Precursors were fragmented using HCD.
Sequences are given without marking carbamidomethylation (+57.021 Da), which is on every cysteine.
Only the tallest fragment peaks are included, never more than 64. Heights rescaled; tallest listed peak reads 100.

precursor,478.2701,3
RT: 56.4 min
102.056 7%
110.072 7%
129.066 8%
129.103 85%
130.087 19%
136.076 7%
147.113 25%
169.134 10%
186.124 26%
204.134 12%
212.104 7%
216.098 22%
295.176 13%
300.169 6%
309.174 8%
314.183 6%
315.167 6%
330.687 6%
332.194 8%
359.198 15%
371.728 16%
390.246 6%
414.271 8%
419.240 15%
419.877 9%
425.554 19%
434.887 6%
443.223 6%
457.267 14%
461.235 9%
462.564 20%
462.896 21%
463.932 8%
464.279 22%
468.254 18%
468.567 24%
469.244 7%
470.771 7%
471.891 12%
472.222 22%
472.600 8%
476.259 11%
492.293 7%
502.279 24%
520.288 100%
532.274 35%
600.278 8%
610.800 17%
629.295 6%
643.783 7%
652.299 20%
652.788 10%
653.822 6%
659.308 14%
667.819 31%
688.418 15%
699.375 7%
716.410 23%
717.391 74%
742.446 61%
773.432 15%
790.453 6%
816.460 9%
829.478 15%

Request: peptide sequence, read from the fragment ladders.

Neutral mass 1431.788 Da (precursor m/z 478.2701, 3+).

y fragments, read from the C-terminus, starting with one water and one proton (19.018):
y1 147.113: +128.095 = K
y2 204.134: +57.021 = G
y3 332.194: +128.060 = Q
y4 461.235: +129.041 = E
y5 532.274: +71.039 = A
y7 717.391: +185.117 = a gap (could be G + K, in either order)
y8 816.460: +99.069 = V
Last y -> MH+ (whole peptide): 616.34 = a gap (residues unknown)

Start at 1.007 (a proton) and follow the b series from the N-terminus:
b? 419.240: +418.233 = a gap (residues unknown)
b? 520.288: +101.048 = T
b? 716.410: +196.122 = a gap (could be P + V, in either order)
b? 773.432: +57.022 = G

Joining the ladders at b 520.288 and y 816.460: 97.06 = P
Joining the ladders at b 773.432 and y 532.274: 128.10 = K

What the steps support is [418.233]TPVGKAEQGK; they leave the rest open.

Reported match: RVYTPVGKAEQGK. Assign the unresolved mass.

418.233: RVY, 418.233 by calculation
The whole peptide comes to 1431.783 Da, against 1431.788 measured.

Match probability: 99%
Marked peaks:
mz,ion
102.06,imm(E)
129.10,y1-H2O
130.09,y1-NH3
136.08,imm(Y)
147.11,y1
186.12,y2-H2O
204.13,y2
300.17,b5-H2O 2+
309.17,b5 2+
314.18,y3-H2O
315.17,y3-NH3
330.69,y6 2+
332.19,y3
359.20,y7 2+
419.24,b3
443.22,y4-H2O
461.24,y4
492.29,a4
502.28,b4-H2O
520.29,b4
532.27,y5
688.42,a6
716.41,b6
717.39,y7
773.43,b7
816.46,y8